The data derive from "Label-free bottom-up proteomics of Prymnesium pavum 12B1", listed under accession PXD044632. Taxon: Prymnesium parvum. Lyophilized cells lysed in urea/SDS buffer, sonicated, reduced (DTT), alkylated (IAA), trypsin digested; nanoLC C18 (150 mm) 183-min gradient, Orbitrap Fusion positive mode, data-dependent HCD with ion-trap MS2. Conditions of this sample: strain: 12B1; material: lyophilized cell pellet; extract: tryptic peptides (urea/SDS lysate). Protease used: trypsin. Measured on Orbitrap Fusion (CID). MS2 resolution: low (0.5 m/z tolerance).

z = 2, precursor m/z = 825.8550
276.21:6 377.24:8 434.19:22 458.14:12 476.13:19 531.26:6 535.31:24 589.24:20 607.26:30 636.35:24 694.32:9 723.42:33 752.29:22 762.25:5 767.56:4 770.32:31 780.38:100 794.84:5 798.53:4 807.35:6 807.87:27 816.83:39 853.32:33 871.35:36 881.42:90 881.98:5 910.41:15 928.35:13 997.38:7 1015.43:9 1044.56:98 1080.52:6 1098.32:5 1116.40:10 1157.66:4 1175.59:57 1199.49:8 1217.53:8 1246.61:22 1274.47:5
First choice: GTDMAMYTGSTTGTTR
Est. probability: 99%
Elemental formula: C65H107N19O27S2 | Intensity explained: 92% | Bonds covered: 11 of 15 | Organism: Prymnesium parvum | Neutral mass: 1649.695 Da | Order not shown by the fragments: G1-M4, T15-R16
Annotated peaks: y2 276.21 | y3 377.24 | y4 434.19 | b5-H2O 458.14 | b5 476.13 | y5 535.31 | b6-H2O 589.24 | b6 607.26 | y6 636.35 | y7 723.42 | b7-H2O 752.29 | y8-H2O 762.25 | b7 770.32 | y8 780.38 | precursor-H2O^2+ 816.83 | b8-H2O 853.32 | b8 871.35 | y9 881.42 | b9-H2O 910.41 | b9 928.35 | b10-H2O 997.38 | b10 1015.43 | y10 1044.56 | b11-H2O 1098.32 | b11 1116.40 | y11-H2O 1157.66 | y11 1175.59 | b12-H2O 1199.49 | b12 1217.53 | y12 1246.61 | b13 1274.47